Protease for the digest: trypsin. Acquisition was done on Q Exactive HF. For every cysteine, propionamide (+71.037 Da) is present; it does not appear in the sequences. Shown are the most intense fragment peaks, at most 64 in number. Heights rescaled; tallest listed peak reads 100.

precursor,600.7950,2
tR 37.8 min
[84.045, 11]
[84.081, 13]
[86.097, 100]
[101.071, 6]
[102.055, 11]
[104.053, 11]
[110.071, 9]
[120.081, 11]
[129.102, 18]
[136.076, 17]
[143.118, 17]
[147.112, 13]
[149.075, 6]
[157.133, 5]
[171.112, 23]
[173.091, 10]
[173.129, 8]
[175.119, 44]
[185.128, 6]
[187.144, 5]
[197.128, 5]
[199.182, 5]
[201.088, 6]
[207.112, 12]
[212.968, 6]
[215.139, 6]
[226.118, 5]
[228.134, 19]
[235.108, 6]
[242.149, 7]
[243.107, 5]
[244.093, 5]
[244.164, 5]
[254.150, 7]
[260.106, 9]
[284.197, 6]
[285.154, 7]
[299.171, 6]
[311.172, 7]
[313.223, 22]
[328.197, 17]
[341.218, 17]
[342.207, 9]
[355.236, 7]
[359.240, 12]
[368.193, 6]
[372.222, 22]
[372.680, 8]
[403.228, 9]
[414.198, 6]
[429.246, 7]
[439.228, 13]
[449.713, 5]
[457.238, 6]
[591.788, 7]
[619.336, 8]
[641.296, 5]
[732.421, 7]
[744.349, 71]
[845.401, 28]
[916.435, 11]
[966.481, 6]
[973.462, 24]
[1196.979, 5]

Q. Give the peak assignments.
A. 86.097 (imm L/I), 744.349 (y6+), 175.119 (y1+), 845.401 (y7+), 973.462 (y9+), 171.112 (GL internal), 228.134 (b3+), 143.118 (GL-CO internal), 439.228 (b6-H2O+), 916.435 (y8+), 102.055 (imm E), 84.045 (imm E-H2O), 173.091 (AT internal), 403.228 (y3+), 372.680 (y6++), 242.149 (LGA internal), 591.788 (prec-H2O++), 429.246 (a6+), 285.154 (b4+), 299.171 (GLGA internal), 457.238 (b6+), 414.198 (y7-H2O++), 449.713 (y8-H2O++)

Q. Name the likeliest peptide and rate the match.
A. GGLGATPEDLDR [99%]

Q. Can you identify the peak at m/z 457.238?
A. What appears at m/z 457.238 is b6+, namely the first 6 residues (GGLGAT), charge 1+.

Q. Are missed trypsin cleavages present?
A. No missed sites.

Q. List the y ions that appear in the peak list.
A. y1, y3, y6, y7, y8 and y9.

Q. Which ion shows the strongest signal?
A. What appears at m/z 86.097 is imm L/I, namely the immonium ion of leucine or isoleucine.